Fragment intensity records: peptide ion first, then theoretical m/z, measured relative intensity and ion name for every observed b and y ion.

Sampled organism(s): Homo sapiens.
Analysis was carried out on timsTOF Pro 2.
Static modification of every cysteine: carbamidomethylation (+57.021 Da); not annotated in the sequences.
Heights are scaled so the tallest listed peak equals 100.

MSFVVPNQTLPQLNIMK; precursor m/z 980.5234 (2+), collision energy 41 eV
366.148 86 b3
465.217 67 b4
505.280 97 y4
564.285 100 b5
843.476 69 y7
956.560 47 y8
1057.607 12 y9
1299.709 50 y11
1396.762 95 y12

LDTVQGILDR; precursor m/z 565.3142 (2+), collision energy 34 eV
229.118 20 b2
330.166 60 b3
403.230 61 y3
516.314 72 y4
573.336 100 y5
701.394 36 y6
800.462 27 y7
901.510 39 y8
1016.537 28 y9

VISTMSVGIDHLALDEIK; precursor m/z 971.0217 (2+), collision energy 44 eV
389.239 70 y3
401.239 58 b4
504.266 70 y4
532.280 82 b5
617.350 45 y5
619.312 50 b6
718.380 36 b7
775.402 26 b8
801.472 25 y7
888.486 32 b9
938.531 30 y8
1003.513 63 b10
1053.557 40 y9
1140.572 30 b11
1166.642 65 y10
1223.663 48 y11
1322.731 100 y12
1409.763 22 y13
1437.777 50 b14
1540.804 25 y14
1552.804 50 b15

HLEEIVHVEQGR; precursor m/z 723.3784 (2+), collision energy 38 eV
232.140 53 y2
251.150 39 b2
380.193 100 b3
509.235 52 b4
588.310 50 y5
622.320 35 b5
721.388 38 b6
725.369 60 y6
824.437 50 y7
858.447 44 b7
957.515 8 b8
1066.564 32 y9
1195.607 46 y10
1308.691 18 y11

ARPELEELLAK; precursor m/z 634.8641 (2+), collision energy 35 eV
331.234 44 y3
444.318 56 y4
454.241 47 b4
567.325 21 b5
696.367 26 b6
702.403 43 y6
815.487 33 y7
825.410 20 b7
938.494 100 b8
1041.583 33 y9
1051.578 26 b9
1122.615 39 b10

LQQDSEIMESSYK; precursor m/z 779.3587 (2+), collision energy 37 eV
242.150 47 b2
310.176 29 y2
370.208 44 b3
484.240 31 y4
485.235 40 b4
572.267 37 b5
613.283 34 y5
701.310 41 b6
744.323 100 y6
814.394 29 b7
857.407 65 y7
945.435 42 b8
986.450 38 y8
1073.482 42 y9
1074.477 5 b9
1188.509 31 y10
1316.568 34 y11